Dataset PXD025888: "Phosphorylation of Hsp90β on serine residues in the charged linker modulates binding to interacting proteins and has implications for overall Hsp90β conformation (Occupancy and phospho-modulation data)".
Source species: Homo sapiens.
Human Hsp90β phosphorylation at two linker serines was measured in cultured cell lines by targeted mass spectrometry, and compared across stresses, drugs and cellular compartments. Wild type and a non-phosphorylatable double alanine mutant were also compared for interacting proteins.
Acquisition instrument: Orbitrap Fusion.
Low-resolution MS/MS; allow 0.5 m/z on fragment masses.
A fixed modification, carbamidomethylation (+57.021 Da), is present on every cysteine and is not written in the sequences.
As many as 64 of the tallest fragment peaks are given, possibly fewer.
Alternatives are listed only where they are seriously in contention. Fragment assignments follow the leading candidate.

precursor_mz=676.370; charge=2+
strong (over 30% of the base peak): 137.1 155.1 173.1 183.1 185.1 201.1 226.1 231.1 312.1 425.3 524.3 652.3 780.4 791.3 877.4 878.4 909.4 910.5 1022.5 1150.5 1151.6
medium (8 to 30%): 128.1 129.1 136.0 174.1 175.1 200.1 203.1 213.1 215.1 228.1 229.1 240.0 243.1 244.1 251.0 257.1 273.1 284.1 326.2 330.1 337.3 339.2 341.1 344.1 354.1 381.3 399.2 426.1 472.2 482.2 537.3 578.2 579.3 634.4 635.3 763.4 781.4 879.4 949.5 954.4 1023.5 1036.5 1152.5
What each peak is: {"155.1": "y1", "226.1": "y2", "354.1": "y3", "425.3": "y4", "524.3": "y5", "652.3": "y6", "780.4": "y7", "909.4": "y8", "1022.5": "y9", "1151.6": "y10", "201.1": "b2", "330.1": "b3", "137.1": "y1-H2O", "634.4": "y6-H2O", "635.3": "y6-NH3", "183.1": "b2-H2O", "312.1": "b3-H2O", "173.1": "a2", "426.1": "y4 M+1", "781.4": "y7 M+1", "910.5": "y8 M+1", "1023.5": "y9 M+1", "1152.5": "y10 M+1"}
Sequence: VTELEQQVAQAK[+8.0142]
Confidence: secure
PTMs: a heavy SILAC label on K12; Elemental formula: C51[13C]6H98N14[15N]2O21; Monoisotopic mass: 1350.7234 Da; Explained intensity: 51%; Bonds covered: 10 of 11; Measured neutral mass: 1350.725 Da; Order not fixed by the main ion series: V1-T2